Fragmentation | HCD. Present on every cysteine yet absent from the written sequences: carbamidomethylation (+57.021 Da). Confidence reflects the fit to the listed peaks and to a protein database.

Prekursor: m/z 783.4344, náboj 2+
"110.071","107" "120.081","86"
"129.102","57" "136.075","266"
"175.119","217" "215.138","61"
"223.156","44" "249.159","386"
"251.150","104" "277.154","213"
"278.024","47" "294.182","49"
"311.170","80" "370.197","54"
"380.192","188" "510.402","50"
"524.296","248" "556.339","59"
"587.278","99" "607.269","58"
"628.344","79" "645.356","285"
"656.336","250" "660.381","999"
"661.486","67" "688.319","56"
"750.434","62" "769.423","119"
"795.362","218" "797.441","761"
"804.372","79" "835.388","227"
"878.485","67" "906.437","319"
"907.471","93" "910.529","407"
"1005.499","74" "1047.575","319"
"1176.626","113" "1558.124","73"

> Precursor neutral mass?
Neutral mass: 1564.854 Da; formula: (m/z − 1.00728) × 2.

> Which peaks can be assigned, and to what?
110.07: H immonium | 120.08: F immonium | 136.08: Y immonium | 175.12: y1 | 223.16: internal HL-CO | 249.16: a2 | 251.15: internal HL | 277.15: b2 | 380.19: internal LEH | 524.30: y8(2+) | 628.34: a5 | 645.36: y10(2+) | 656.34: b5 | 660.38: y5 | 769.42: b6 | 797.44: y6 | 910.53: y7 | 1047.58: y8 | 1176.63: y9

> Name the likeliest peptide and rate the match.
{"YLLEHLHPFLQR": 0.99}

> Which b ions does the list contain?
b2, b5 and b6.

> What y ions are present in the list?
y1, y5, y6, y7, y8, y9 and y10.